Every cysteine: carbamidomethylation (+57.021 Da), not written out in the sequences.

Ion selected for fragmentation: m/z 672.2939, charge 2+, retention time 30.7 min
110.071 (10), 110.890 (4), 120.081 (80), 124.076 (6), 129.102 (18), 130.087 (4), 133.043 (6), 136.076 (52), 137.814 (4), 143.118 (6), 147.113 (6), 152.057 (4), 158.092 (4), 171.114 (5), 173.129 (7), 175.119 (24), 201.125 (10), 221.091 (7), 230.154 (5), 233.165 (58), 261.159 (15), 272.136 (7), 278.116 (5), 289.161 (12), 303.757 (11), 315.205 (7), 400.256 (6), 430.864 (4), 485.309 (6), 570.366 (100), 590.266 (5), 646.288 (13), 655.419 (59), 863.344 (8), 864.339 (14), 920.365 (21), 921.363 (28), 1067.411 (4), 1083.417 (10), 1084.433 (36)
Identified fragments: 120.08 [F immonium]; 233.17 [a2]; 136.08 [Y immonium]; 175.12 [y1]; 920.37 [y9]; 261.16 [b2]; 646.29 [y6]; 289.16 [y2]; 1083.42 [y10]; 863.34 [y8]; 221.09 [internal-YG]; 272.14 [y2-NH3]; 133.04 [C(cam) immonium]; 158.09 [y1-NH3]
Candidate: FIYGGCGGNENR (0.99)
Formula: C56H82N18O19S; Monoisotopic mass: 1342.5724 Da; Intensity explained: 46%; Bond coverage: 6 of 11

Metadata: The analysed material came from Drosophila melanogaster. The study asks how Drosophila Neuroligin 2 (DNlg2) controls F-actin assembly at the neuromuscular junction. Mass spectrometry was used to find DNlg2-interacting proteins. One experiment used GFP-Trap pull-down of EGFP-tagged DNlg2 against a GFP-only control. The other used GST pull-downs of the extracellular and intracellular DNlg2 fragments incubated with adult fly head lysate. Sample details: extract: affinity pull-down. Cleavage enzyme: trypsin. Tandem mass spectra were obtained on Q Exactive by means of HCD fragmentation.